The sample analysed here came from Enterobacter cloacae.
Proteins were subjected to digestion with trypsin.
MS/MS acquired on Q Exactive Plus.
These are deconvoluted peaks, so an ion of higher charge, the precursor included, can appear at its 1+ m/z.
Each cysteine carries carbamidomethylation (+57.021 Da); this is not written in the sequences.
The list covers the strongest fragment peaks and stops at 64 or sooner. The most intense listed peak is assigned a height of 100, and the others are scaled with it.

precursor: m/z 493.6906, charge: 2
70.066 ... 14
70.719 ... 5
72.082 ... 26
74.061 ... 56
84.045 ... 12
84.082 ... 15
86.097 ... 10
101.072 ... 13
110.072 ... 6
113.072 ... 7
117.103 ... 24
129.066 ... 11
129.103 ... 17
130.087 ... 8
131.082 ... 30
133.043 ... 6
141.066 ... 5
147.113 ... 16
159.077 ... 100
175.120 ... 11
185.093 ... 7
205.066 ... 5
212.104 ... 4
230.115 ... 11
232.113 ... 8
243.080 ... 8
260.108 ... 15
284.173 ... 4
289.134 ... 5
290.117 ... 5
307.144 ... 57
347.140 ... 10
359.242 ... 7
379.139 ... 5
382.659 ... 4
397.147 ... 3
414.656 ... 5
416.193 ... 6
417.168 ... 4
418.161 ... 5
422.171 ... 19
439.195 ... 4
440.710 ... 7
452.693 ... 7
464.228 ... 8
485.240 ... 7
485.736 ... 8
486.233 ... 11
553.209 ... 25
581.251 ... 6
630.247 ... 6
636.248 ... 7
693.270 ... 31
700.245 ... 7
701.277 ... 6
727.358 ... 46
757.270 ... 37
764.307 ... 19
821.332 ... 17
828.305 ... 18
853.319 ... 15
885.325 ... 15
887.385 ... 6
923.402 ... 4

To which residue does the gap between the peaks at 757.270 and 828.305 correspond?
Delta = 71.035; match: alanine (A) (residue mass 71.037).

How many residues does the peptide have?
Residue count: 9.

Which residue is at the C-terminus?
K (lysine).

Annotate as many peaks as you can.
147.113 -> y1 +K; 307.144 -> y2 +C; 422.171 -> y3 +D; 553.209 -> y4 +M; 700.245 -> y5 +M(+15.99); 757.270 -> y6 +G; 379.139 -> y6^2; 828.305 -> y7 +A; 414.656 -> y7^2; 885.325 -> y8 +G; 159.077 -> b2 +TG; 230.115 -> b3 +A; 129.103 -> y1-H2O; 130.087 -> y1-NH3; 289.134 -> y2-H2O; 290.117 -> y2-NH3; 636.248 -> y5-CH4SO; 693.270 -> y6-CH4SO; 347.140 -> y6-CH4SO^2; 764.307 -> y7-CH4SO; 382.659 -> y7-CH4SO^2; 821.332 -> y8-CH4SO; 141.066 -> b2-H2O; 212.104 -> b3-H2O; 74.061 -> a1; 131.082 -> a2; 101.072 -> GA-CO internal; 129.066 -> GA internal; 205.066 -> GM(+15.99) internal; 84.082 -> imm(K-NH3); 133.043 -> imm(C(cam))

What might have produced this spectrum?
{"TGAGM(+15.99)MDCK": "95%"}

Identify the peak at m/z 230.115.
The identity of the m/z 230.115 peak is b3: the first 3 residues (TGA), charge 1+.

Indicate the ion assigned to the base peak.
The signal at m/z 159.077 corresponds to b2, namely the first 2 residues (TG), charge 1+.

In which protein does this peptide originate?
Elongation factor Ts (tsf, A0ABD0BS32), residues 16 to 24.